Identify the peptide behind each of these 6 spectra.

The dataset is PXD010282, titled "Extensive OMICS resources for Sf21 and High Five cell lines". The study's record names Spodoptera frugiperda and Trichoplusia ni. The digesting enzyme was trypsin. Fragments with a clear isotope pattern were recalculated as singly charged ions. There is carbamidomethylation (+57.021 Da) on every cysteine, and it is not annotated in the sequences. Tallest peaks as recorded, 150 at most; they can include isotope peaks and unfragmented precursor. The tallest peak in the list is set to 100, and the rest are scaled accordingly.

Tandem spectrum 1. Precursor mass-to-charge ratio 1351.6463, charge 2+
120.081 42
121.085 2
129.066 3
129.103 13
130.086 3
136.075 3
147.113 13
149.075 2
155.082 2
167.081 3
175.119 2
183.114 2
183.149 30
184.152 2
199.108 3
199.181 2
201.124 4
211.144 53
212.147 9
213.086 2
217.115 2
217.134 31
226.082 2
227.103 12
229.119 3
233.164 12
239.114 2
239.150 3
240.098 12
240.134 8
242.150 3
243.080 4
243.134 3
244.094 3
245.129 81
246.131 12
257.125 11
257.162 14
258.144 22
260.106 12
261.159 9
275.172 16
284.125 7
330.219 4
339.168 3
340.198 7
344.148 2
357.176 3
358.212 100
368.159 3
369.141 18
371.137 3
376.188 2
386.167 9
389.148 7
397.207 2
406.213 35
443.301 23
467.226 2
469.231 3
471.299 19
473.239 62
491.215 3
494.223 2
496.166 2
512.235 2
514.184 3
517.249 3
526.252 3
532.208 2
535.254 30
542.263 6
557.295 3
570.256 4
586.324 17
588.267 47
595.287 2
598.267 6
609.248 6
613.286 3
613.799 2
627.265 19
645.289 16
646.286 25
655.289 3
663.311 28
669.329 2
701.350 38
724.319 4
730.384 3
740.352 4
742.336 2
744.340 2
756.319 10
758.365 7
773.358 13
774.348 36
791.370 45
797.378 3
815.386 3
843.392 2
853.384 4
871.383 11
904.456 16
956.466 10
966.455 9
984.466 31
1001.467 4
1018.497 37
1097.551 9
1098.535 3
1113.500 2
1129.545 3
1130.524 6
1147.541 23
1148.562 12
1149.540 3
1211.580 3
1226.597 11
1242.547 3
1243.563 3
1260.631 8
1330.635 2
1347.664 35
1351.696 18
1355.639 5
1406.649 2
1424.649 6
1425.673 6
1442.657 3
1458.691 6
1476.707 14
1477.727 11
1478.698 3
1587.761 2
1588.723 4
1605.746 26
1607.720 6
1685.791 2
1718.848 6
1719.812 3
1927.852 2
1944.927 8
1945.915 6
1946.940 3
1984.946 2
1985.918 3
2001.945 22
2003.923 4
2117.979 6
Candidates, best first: {"IPFIDDGPELEESIENIQQEMQK": 0.99}
Elemental formula: C117H184N28O43S
Calculated mass: 2701.2793 Da
Explained peaks:
| m/z | ion |
|---|---|
| 120.081 | imm. F |
| 121.085 | imm. F M+1 |
| 129.103 | y1-H2O+ |
| 130.086 | y1-NH3+ |
| 147.113 | y1+ |
| 155.082 | int GP |
| 183.114 | int SI-H2O |
| 183.149 | a2+ |
| 184.152 | a2+ M+1 |
| 199.108 | int PE-CO |
| 201.124 | int SI |
| 211.144 | b2+ |
| 212.147 | b2+ M+1 |
| 217.134 | int PF-CO |
| 226.082 | int EN-H2O |
| 227.103 | int PE |
| 229.119 | int ID |
| 233.164 | int FI-CO |
| 242.150 | int IQ |
| 243.134 | int EL |
| 244.094 | int EN |
| 245.129 | int PF |
| 246.131 | int PF M+1 |
| 257.125 | int QQ |
| 257.162 | y2-H2O+ |
| 258.144 | y2-NH3+ |
| 260.106 | int MQ |
| 261.159 | int FI |
| 275.172 | y2+ |
| 284.125 | int GPE |
| 330.219 | a3+ |
| 339.168 | int IEN-H2O |
| 340.198 | b3-H2O+ |
| 344.148 | int IDD |
| 357.176 | int IEN |
| 358.212 | b3+ |
| 368.159 | int QQE-H2O |
| 371.137 | int QEM-H2O |
| 376.188 | int FID |
| 386.167 | int QQE |
| 389.148 | int QEM |
| 397.207 | int GPEL |
| 406.213 | y3+ |
| 443.301 | a4+ |
| 469.231 | int PELE |
| 471.299 | b4+ |
| 473.239 | int PFID |
| 491.215 | int FIDD |
| 517.249 | y4-H2O+ |
| 535.254 | y4+ |
| 586.324 | b5+ |
| 588.267 | int PFIDD |
| 645.289 | int PFIDDG |
| 646.286 | y5-NH3+ |
| 663.311 | y5+ |
| 701.350 | b6+ |
| 758.365 | b7+ |
| 773.358 | y6-H2O+ |
| 774.348 | y6-NH3+ |
| 791.370 | y6+ |
| 904.456 | y7+ |
| 966.455 | b9-H2O+ |
| 984.466 | b9+ |
| 1001.467 | y17++ |
| 1018.497 | y8+ |
| 1097.551 | b10+ |
| 1129.545 | y9-H2O+ |
| 1130.524 | y9-NH3+ |
| 1147.541 | y9+ |
| 1226.597 | b11+ |
| 1260.631 | y10+ |
| 1330.635 | y11-NH3+ |
| 1347.664 | y11+ |
| 1355.639 | b12+ |
| 1424.649 | b13-H2O+ |
| 1442.657 | b13+ |
| 1458.691 | y12-H2O+ |
| 1476.707 | y12+ |
| 1588.723 | y13-NH3+ |
| 1605.746 | y13+ |
| 1718.848 | y14+ |
| 1944.927 | y16+ |
| 1945.915 | y16+ M+1 |
| 2001.945 | y17+ |

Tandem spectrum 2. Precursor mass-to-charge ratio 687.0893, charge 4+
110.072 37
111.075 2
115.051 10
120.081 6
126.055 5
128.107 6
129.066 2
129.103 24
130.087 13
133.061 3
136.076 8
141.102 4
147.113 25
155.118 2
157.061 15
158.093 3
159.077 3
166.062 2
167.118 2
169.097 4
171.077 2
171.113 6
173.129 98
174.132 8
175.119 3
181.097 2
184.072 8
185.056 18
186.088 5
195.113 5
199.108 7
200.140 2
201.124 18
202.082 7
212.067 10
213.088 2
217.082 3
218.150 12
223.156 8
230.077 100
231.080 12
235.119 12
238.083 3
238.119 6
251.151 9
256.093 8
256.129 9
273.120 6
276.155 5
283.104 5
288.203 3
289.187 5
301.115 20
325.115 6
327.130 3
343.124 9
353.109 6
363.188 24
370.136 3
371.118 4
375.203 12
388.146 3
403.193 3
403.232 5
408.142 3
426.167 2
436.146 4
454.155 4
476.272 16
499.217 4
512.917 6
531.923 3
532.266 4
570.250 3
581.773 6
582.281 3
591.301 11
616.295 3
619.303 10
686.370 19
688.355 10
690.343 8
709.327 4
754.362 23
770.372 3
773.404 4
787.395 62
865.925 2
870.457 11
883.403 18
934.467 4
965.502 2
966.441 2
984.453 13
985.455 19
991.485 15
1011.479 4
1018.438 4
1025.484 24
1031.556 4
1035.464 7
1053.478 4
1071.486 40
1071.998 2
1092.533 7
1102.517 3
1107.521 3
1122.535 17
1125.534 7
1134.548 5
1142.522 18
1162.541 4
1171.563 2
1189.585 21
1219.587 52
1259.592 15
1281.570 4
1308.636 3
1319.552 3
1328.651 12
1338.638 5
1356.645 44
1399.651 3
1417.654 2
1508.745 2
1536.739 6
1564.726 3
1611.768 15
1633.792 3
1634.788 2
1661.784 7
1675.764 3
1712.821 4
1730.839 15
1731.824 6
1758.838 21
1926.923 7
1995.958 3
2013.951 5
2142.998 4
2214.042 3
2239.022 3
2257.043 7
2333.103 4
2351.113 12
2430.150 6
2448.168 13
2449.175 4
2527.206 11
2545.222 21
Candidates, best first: {"TVPPHIGRPDYADHPTGFPASENAAK": 0.99}
Elemental formula: C122H181N35O38
Calculated mass: 2744.3307 Da
Explained peaks:
| m/z | ion |
|---|---|
| 110.072 | imm. H |
| 111.075 | imm. H M+1 |
| 120.081 | imm. F |
| 129.103 | y1-H2O+ |
| 130.087 | y1-NH3+ |
| 136.076 | imm. Y |
| 147.113 | y1+ |
| 173.129 | a2+ |
| 174.132 | a2+ M+1 |
| 200.140 | y2-H2O+ |
| 201.124 | b2+ |
| 218.150 | y2+ |
| 238.119 | int PTG-H2O |
| 256.129 | int PTG |
| 289.187 | y3+ |
| 403.232 | y4+ |
| 499.217 | int PASEN |
| 570.250 | int PASENA |
| 619.303 | y6+ |
| 690.343 | y7+ |
| 770.372 | y8-NH3+ |
| 787.395 | y8+ |
| 934.467 | y9+ |
| 991.485 | y10+ |
| 1092.533 | y11+ |
| 1189.585 | y12+ |
| 1308.636 | y13-H2O+ |
| 1675.764 | y16+ |
| 2333.103 | y22-H2O+ |
| 2351.113 | y22+ |
| 2430.150 | y23-H2O+ |
| 2448.168 | y23+ |
| 2449.175 | y23+ M+1 |
| 2527.206 | y24-H2O+ |
| 2545.222 | y24+ |

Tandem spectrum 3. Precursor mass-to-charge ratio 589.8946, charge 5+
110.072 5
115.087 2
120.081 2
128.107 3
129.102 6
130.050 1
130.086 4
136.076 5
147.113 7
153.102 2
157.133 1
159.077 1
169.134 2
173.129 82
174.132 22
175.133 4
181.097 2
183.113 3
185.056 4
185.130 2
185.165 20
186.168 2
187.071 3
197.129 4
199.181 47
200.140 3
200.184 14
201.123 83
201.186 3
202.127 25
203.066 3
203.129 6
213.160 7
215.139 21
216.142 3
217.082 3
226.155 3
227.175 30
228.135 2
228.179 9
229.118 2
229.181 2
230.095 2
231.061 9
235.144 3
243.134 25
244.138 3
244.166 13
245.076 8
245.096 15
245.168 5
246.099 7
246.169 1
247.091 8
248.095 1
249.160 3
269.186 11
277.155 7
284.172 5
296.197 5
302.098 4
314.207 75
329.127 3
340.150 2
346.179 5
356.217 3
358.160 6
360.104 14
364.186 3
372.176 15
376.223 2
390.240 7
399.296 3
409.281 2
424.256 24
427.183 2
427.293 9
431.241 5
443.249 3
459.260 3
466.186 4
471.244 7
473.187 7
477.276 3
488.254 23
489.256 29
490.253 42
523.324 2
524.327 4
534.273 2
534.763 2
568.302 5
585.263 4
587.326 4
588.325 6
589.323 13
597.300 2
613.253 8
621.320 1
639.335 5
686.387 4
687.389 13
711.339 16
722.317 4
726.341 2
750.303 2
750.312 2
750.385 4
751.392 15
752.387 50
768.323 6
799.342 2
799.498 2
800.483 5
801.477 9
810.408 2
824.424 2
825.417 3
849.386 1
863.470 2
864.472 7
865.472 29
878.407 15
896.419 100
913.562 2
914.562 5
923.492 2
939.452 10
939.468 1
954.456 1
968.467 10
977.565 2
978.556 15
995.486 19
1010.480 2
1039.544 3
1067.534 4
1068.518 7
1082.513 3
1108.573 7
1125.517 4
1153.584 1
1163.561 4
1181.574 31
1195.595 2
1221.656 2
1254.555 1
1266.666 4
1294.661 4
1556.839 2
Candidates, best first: {"IEEVPRDEVNLADDEIIVPCAHFHK": 0.99}
Elemental formula: C129H201N35O42S
Calculated mass: 2944.4389 Da
Explained peaks:
| m/z | ion |
|---|---|
| 110.072 | imm. H |
| 120.081 | imm. F |
| 129.102 | y1-H2O+ |
| 130.086 | y1-NH3+ |
| 147.113 | y1+ |
| 215.139 | a2+ |
| 216.142 | a2+ M+1 |
| 243.134 | b2+ |
| 244.138 | b2+ M+1 |
| 284.172 | y2+ |
| 302.098 | int ADD |
| 329.127 | int PCA |
| 340.150 | int EEV-H2O |
| 356.217 | int EII |
| 358.160 | int EEV |
| 360.104 | int DDE |
| 372.176 | b3+ |
| 431.241 | y3+ |
| 443.249 | a4+ |
| 466.186 | int PCAH |
| 471.244 | b4+ |
| 473.187 | int DDEI |
| 534.273 | b9++ |
| 568.302 | b5+ |
| 597.300 | int PRDEV |
| 613.253 | int PCAHF |
| 639.335 | y5+ |
| 711.339 | int PRDEVN |
| 750.312 | int PCAHFH |
| 896.419 | y7+ |
| 968.467 | b8+ |
| 995.486 | y8+ |
| 1039.544 | a9+ |
| 1067.534 | b9+ |
| 1108.573 | y9+ |
| 1153.584 | a10+ |
| 1163.561 | b10-H2O+ |
| 1181.574 | b10+ |
| 1221.656 | y10+ |
| 1266.666 | a11+ |
| 1294.661 | b11+ |

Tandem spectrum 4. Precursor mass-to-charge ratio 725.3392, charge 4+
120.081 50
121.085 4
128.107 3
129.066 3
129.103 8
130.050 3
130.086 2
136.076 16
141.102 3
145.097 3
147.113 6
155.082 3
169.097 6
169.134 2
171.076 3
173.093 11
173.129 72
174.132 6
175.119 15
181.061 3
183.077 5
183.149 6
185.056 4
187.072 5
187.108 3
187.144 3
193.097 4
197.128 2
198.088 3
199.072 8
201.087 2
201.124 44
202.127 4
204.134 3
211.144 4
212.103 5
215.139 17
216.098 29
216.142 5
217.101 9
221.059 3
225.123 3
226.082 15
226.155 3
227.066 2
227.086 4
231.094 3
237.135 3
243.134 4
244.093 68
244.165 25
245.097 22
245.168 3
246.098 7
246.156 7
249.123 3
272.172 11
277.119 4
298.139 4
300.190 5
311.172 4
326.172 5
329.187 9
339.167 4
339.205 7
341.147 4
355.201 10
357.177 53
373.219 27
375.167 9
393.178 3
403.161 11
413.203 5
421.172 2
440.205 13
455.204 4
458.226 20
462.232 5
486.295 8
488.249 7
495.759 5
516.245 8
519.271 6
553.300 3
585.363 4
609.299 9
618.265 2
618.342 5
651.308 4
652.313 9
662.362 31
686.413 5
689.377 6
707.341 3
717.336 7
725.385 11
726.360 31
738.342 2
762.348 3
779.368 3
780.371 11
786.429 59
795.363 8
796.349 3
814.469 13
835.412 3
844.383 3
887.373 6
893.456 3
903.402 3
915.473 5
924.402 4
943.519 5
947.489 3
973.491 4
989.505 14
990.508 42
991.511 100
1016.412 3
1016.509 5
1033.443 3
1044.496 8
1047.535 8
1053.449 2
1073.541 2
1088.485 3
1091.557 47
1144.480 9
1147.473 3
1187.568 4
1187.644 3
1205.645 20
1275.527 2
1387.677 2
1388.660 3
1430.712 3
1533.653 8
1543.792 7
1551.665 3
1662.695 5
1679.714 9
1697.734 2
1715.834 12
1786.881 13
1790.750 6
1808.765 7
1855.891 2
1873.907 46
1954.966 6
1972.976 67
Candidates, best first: {"EAGYLMPAHHGQGSDEQFEGATVIEPK": 0.90}
Elemental formula: C126H188N34O43S
Calculated mass: 2897.3290 Da
Explained peaks:
| m/z | ion |
|---|---|
| 120.081 | imm. F |
| 121.085 | imm. F M+1 |
| 129.103 | y1-H2O+ |
| 130.086 | y1-NH3+ |
| 136.076 | imm. Y |
| 147.113 | y1+ |
| 173.093 | a2+ |
| 183.077 | b2-H2O+ |
| 187.108 | y3++ |
| 201.087 | b2+ |
| 226.155 | y2-H2O+ |
| 244.165 | y2+ |
| 245.168 | y2+ M+1 |
| 355.201 | y3-H2O+ |
| 393.178 | a4+ |
| 403.161 | b4-H2O+ |
| 421.172 | b4+ |
| 486.295 | y4+ |
| 516.245 | b5-H2O+ |
| 585.363 | y5+ |
| 686.413 | y6+ |
| 762.348 | b7+ |
| 795.363 | y15-NH3++ |
| 814.469 | y8+ |
| 943.519 | y9+ |
| 1073.541 | y10-NH3+ |
| 1533.653 | b15-H2O+ |
| 1551.665 | b15+ |
| 1662.695 | b16-H2O+ |
| 1790.750 | b17-H2O+ |
| 1808.765 | b17+ |

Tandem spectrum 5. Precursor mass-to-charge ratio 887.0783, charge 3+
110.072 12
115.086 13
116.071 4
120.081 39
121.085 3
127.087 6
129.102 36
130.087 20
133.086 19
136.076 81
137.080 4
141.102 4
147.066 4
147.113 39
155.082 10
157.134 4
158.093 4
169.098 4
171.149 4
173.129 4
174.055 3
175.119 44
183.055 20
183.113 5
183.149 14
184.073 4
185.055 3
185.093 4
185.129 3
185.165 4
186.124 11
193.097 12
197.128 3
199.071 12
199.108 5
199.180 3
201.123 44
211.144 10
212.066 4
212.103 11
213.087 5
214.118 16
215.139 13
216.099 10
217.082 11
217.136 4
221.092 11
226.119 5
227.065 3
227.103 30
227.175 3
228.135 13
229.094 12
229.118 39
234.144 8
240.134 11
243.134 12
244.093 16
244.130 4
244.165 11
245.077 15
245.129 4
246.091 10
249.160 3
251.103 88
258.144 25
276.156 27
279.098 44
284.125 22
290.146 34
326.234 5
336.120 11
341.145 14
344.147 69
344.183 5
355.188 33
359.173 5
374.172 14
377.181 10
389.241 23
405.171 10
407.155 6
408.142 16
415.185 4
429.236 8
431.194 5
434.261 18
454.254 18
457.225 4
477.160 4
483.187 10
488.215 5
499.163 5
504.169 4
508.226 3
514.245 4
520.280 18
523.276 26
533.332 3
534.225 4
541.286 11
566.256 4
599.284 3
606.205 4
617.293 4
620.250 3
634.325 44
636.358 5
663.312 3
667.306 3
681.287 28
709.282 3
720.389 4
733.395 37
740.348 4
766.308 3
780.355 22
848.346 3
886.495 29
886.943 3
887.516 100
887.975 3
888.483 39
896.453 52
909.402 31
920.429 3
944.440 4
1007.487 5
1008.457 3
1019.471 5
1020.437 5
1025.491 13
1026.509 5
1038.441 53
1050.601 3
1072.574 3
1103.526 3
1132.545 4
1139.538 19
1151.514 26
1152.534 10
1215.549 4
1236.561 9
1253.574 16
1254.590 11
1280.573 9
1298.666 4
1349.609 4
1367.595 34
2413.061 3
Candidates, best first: {"VEDLGPEFGYDALNNEYVNMIEK": 0.99}
Elemental formula: C118H175N27O41S
Calculated mass: 2658.2159 Da
Explained peaks:
| m/z | ion |
|---|---|
| 120.081 | imm. F |
| 121.085 | imm. F M+1 |
| 129.102 | y1-H2O+ |
| 130.087 | y1-NH3+ |
| 136.076 | imm. Y |
| 137.080 | imm. Y M+1 |
| 147.113 | y1+ |
| 201.123 | a2+ |
| 229.118 | b2+ |
| 258.144 | y2-H2O+ |
| 276.156 | y2+ |
| 284.125 | int GPE |
| 336.120 | int GYD |
| 344.147 | b3+ |
| 359.173 | int NMI |
| 374.172 | int PEF |
| 377.181 | int YVN |
| 389.241 | y3+ |
| 407.155 | int NEY |
| 415.185 | int EDLG |
| 429.236 | a4+ |
| 431.194 | int GPEF |
| 457.225 | b4+ |
| 483.187 | int FGYD |
| 488.215 | int NMIE |
| 508.226 | int YVNM |
| 514.245 | b5+ |
| 520.280 | y4+ |
| 617.293 | y5-NH3+ |
| 634.325 | y5+ |
| 709.282 | int PEFGYD |
| 733.395 | y6+ |
| 740.348 | b7+ |
| 896.453 | y7+ |
| 944.440 | b9+ |
| 1007.487 | y8-H2O+ |
| 1008.457 | y8-NH3+ |
| 1025.491 | y8+ |
| 1139.538 | y9+ |
| 1236.561 | y10-NH3+ |
| 1253.574 | y10+ |
| 1280.573 | y22++ |
| 2413.061 | y21-H2O+ |

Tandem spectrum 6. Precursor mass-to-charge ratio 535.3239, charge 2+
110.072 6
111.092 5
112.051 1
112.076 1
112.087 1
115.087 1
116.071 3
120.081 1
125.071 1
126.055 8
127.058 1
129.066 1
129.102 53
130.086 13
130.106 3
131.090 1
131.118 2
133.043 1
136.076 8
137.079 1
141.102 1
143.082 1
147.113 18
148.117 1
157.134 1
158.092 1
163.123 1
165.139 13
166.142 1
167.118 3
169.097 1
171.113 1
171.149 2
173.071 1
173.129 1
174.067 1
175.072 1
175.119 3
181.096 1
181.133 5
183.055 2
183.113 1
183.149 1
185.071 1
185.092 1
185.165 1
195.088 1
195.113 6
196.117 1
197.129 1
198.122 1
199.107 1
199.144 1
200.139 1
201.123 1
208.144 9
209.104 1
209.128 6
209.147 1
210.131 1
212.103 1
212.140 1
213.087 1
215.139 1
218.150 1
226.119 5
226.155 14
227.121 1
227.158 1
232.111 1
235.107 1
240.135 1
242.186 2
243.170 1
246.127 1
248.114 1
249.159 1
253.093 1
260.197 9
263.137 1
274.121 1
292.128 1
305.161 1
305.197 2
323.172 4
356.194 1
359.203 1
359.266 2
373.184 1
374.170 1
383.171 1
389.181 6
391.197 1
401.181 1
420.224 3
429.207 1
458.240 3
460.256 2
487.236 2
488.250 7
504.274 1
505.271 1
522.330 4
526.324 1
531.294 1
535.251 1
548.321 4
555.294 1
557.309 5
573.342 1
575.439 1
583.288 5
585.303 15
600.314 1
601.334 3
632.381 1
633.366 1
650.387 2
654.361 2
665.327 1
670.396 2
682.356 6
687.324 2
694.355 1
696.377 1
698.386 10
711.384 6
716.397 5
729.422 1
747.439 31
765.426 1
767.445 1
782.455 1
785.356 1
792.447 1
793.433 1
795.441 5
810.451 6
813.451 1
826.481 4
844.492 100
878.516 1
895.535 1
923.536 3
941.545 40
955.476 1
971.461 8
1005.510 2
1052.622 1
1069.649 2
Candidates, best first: {"KPPPQYVLK": 0.99}
Elemental formula: C52H84N12O12
Calculated mass: 1068.6332 Da
Explained peaks:
| m/z | ion |
|---|---|
| 129.102 | y1-H2O+ |
| 130.086 | y1-NH3+ |
| 130.106 | y1-H2O+ M+1 |
| 131.090 | y1-NH3+ M+1 |
| 136.076 | imm. Y |
| 137.079 | imm. Y M+1 |
| 147.113 | y1+ |
| 148.117 | y1+ M+1 |
| 167.118 | int PP-CO |
| 195.113 | int PP |
| 196.117 | int PP M+1 |
| 198.122 | int PQ-CO |
| 208.144 | b2-H2O+ |
| 209.128 | b2-NH3+ |
| 209.147 | b2-H2O+ M+1 |
| 210.131 | b2-NH3+ M+1 |
| 226.119 | int PQ |
| 226.155 | b2+ |
| 227.121 | int PQ M+1 |
| 227.158 | b2+ M+1 |
| 242.186 | y2-H2O+ |
| 243.170 | y2-NH3+ |
| 260.197 | y2+ |
| 263.137 | int YV |
| 292.128 | int QY |
| 305.197 | b3-H2O+ |
| 323.172 | int PPQ |
| 356.194 | b6++ |
| 359.266 | y3+ |
| 389.181 | int PQY |
| 391.197 | int QYV |
| 420.224 | int PPPQ |
| 488.250 | int PQYV |
| 522.330 | y4+ |
| 526.324 | parent-H2O++ |
| 531.294 | b5-NH3+ |
| 548.321 | b5+ |
| 583.288 | int PPPQY |
| 585.303 | int PPQYV |
| 601.334 | int PQYVL |
| 633.366 | y5-NH3+ |
| 650.387 | y5+ |
| 682.356 | int PPPQYV |
| 694.355 | b6-NH3+ |
| 698.386 | int PPQYVL |
| 711.384 | b6+ |
| 747.439 | y6+ |
| 782.455 | a7+ |
| 792.447 | b7-H2O+ |
| 810.451 | b7+ |
| 844.492 | y7+ |
| 895.535 | a8+ |
| 923.536 | b8+ |
| 941.545 | y8+ |